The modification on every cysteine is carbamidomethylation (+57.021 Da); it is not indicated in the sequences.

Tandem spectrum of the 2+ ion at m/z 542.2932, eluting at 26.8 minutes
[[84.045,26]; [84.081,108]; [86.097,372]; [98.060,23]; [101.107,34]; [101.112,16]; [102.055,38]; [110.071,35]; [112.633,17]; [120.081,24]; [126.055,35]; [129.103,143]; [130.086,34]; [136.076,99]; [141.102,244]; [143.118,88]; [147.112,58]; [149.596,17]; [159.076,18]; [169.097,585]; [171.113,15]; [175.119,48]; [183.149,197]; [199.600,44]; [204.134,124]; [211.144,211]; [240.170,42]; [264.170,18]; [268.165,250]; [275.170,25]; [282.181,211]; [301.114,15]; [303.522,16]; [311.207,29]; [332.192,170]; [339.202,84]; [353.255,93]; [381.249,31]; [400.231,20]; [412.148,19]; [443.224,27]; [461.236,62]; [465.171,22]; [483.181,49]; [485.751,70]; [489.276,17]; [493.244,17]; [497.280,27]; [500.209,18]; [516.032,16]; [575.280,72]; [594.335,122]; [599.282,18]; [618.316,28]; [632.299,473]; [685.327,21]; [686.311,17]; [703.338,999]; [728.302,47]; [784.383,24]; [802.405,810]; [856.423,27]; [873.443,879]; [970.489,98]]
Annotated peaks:
84.05 imm. E-H2O
84.08 imm. K-NH3
86.10 imm. L/I
101.11 imm. K
102.06 imm. E
129.10 y1-H2O
130.09 y1-NH3
141.10 internal PA-CO
143.12 internal AV-CO
147.11 y1
169.10 internal PA
171.11 internal AV
183.15 a2
204.13 y2
211.14 b2
264.17 b3-H2O
268.17 internal PAV
275.17 y3
282.18 b3
301.11 internal GNE
332.19 y4
339.20 internal PAVA
353.26 a4
381.25 b4
443.22 y5-H2O
461.24 y5
485.75 y11++
575.28 y6
632.30 y7
685.33 y8-H2O
686.31 y8-NH3
703.34 y8
802.41 y9
856.42 y10-NH3
873.44 y10
970.49 y11
Call: LPAVAGNEGAGK, almost certain, 99%
Molecular formula: C46H78N14O16
Precursor mass error: -0.2 ppm
Backbone bonds with an ion: 11 of 11
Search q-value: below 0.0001
Observed mass: 1082.572 Da

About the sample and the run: Organism: Schistosoma mansoni. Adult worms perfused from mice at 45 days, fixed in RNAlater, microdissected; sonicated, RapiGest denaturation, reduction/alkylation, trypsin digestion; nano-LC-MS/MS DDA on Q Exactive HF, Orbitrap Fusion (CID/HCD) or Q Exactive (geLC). Recorded for this sample: material: esophageal fragment; time: adult, 45 days after mouse infection. Protease used: trypsin.